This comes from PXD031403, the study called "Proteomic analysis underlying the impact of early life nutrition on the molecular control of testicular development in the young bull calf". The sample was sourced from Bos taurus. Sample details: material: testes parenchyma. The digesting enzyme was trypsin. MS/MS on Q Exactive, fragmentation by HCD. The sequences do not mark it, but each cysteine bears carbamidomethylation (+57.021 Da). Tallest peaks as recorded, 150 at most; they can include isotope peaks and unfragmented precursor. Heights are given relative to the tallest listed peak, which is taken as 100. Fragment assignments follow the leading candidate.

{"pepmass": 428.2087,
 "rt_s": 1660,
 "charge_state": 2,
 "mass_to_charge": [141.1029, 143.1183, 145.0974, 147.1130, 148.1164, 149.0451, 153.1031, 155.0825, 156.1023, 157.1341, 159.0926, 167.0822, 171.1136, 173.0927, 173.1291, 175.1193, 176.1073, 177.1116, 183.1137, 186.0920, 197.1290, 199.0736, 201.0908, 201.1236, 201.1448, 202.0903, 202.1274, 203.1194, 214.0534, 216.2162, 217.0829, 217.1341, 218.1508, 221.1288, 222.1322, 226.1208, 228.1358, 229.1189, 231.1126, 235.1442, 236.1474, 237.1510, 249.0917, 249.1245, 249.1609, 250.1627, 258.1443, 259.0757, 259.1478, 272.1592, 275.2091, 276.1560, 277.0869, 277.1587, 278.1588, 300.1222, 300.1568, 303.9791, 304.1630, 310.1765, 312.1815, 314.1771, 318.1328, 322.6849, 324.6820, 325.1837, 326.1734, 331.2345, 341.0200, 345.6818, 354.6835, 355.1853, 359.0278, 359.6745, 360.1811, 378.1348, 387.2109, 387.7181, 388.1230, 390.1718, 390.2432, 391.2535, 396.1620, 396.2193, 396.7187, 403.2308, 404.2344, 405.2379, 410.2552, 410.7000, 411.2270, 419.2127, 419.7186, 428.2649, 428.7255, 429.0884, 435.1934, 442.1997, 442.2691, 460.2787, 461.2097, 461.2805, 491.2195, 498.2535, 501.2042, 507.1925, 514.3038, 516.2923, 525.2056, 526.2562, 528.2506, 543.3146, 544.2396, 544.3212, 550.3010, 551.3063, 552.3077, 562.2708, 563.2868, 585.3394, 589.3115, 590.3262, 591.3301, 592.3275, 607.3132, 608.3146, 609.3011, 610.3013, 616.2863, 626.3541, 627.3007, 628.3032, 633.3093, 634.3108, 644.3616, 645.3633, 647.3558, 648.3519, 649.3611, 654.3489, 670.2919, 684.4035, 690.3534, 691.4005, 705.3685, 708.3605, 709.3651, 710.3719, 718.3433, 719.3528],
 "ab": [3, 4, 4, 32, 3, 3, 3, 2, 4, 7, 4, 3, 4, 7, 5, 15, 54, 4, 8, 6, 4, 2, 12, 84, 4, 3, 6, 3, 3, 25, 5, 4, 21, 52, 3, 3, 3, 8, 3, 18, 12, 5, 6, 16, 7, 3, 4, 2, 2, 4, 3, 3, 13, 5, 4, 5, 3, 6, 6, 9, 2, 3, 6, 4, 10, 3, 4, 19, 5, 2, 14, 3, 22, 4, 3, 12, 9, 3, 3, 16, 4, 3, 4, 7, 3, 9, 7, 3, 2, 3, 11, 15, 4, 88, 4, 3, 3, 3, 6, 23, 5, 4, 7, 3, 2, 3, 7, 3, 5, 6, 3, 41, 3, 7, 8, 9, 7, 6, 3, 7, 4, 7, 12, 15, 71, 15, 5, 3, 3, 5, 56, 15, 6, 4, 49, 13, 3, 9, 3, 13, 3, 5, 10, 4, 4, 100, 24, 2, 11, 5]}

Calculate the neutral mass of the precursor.
That works out to 854.403 Da: (m/z − 1.00728) × 2.

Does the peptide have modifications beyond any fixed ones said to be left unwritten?
None to report.

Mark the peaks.
y_1 +K 147.1130
y_2 +Y 310.1765
y_3 +T 411.2270
y_4 +D 526.2562
y_5 +T 627.3007
b_2 +DI 229.1189
a_2 201.1236
y_1 iso1 148.1164
a_2 iso1 202.1274
y_5 iso1 628.3032

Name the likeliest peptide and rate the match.
DITDTYK - very likely
Probably mixed in: TAVAPIER (2+), giving b_2 173.0927, y_1 175.1193, b_3 272.1592, y_2 304.1630, y_4 514.3038, y_5 585.3394, y_6 684.4035